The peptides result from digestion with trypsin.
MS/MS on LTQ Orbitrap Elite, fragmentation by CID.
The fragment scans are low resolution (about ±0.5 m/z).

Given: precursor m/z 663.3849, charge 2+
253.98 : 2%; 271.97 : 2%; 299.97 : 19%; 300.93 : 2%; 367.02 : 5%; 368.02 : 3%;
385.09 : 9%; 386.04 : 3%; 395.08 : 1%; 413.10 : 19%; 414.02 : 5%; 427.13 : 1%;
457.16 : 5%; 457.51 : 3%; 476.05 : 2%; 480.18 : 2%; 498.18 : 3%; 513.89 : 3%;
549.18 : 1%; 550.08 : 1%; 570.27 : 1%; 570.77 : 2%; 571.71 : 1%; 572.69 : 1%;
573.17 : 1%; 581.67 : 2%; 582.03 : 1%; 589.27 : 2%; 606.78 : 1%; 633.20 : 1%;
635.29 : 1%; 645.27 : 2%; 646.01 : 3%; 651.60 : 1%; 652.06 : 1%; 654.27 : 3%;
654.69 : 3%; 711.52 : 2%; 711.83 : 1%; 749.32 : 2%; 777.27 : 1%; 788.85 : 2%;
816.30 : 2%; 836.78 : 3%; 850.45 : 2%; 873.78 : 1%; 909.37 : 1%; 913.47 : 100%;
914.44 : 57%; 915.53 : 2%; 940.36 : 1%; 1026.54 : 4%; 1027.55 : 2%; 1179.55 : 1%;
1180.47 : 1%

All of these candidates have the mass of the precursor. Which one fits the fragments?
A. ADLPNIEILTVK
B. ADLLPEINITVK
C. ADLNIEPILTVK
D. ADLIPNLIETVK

Answer: D (ADLIPNLIETVK).

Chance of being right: 99%
Fragment ions:
mz,ion
913.47,y8
914.44,y8 isotope
299.97,b3
413.10,b4
385.09,a4
414.02,b4 isotope
457.16,y8^2
1026.54,y9
513.89,y9^2
654.27,prec-H2O^2
816.30,y7
1027.55,y9 isotope
589.27,y5
476.05,y4
850.45,b8